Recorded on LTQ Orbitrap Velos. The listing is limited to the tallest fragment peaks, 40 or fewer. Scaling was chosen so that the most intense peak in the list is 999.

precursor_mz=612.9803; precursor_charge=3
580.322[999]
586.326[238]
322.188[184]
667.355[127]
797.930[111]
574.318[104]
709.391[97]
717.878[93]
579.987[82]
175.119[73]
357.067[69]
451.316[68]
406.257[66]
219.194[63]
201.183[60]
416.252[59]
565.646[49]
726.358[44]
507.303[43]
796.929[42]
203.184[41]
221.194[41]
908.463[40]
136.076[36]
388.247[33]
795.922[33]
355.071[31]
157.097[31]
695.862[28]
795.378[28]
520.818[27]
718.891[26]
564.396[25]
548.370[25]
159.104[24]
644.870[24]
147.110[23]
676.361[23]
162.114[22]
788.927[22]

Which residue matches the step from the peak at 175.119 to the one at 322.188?
The separation is 147.069, consistent with phenylalanine (F) at residue mass 147.068.

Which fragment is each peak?
y1 +R (175.119), y2 +F (322.188), y5 +FQE (726.358), b1 +[iTRAQ8plex]-T (406.257), b5 2+ (416.252), y6-H3PO4 (795.378), y7-H3PO4 (908.463), y11-H3PO4 2+ (667.355), b7-H3PO4 2+ (507.303), b9-H3PO4 2+ (644.870), b10-H3PO4 2+ (709.391), p-H3PO4 3+ (580.322)

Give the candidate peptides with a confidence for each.
[iTRAQ8plex]-TPATRLS[Phospho]FQEFR, 98%

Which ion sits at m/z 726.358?
Identity of m/z 726.358: y5 - the last 5 residues (FQEFR), charge 1+.

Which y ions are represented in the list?
y1, y2 and y5.

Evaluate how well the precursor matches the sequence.
Calculation gives m/z 612.9819, hence an error of -2.6 ppm.

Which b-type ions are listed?
b1 and b5.